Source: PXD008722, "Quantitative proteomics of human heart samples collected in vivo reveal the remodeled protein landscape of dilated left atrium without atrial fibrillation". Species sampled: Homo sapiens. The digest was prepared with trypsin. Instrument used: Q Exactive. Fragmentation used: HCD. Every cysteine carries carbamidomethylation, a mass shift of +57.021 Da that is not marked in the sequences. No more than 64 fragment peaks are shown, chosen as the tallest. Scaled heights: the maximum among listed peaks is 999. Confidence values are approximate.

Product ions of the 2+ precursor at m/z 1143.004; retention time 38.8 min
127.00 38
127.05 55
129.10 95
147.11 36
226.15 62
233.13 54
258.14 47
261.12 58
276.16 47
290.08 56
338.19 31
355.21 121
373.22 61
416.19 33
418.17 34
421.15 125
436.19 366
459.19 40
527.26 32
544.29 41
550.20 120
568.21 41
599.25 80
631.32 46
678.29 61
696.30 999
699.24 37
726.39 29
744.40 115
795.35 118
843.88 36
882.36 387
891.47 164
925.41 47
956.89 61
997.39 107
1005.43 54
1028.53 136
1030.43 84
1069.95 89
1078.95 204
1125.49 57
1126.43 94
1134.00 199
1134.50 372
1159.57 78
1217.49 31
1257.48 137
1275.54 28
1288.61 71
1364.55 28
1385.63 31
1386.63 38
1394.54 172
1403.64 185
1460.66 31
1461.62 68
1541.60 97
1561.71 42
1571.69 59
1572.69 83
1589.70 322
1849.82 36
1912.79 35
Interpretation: KPFGNSLFHMEDGEPYCEK
Posterior probability: 99%
Modifications: only the fixed ones
Formula: C101H145N25O32S2
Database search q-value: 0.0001
From protein: LIM domain-binding protein 3 (LDB3, O75112)
Taxon: Homo sapiens
Neutral mass: 2283.993 Da
Residues the ladder does not order: G4-N5
Peak labels:
y_1-H2O	129.10
y_1	147.11
b_2	226.15
internal-PY-CO	233.13
y_2-H2O	258.14
internal-PY	261.12
y_2	276.16
internal-CE	290.08
b_3-H2O	355.21
b_3	373.22
internal-PFGN	416.19
y_3-H2O	418.17
internal-PYC	421.15
y_3	436.19
b_5-NH3	527.26
b_5	544.29
internal-EPYC	550.20
y_4	599.25
b_6	631.32
y_5-H2O	678.29
y_5	696.30
b_7-H2O	726.39
b_7	744.40
b_14^2	795.35
b_15^2	843.88
y_7	882.36
b_8	891.47
b_16^2	925.41
y_16^2	956.89
y_8	997.39
b_17^2	1005.43
b_9	1028.53
y_17^2	1030.43
b_18^2	1069.95
y_18^2	1078.95
y_9	1126.43
p-H2O^2	1134.00
p-NH3^2	1134.50
b_10	1159.57
y_10	1257.48
b_11	1288.61
b_12-H2O	1385.63
b_12-H2O M+1	1386.63
y_11	1394.54
b_12	1403.64
b_13	1460.66
y_12	1541.60
a_14	1561.71
b_14-H2O	1571.69
b_14-NH3	1572.69
b_14	1589.70
b_16	1849.82
y_16	1912.79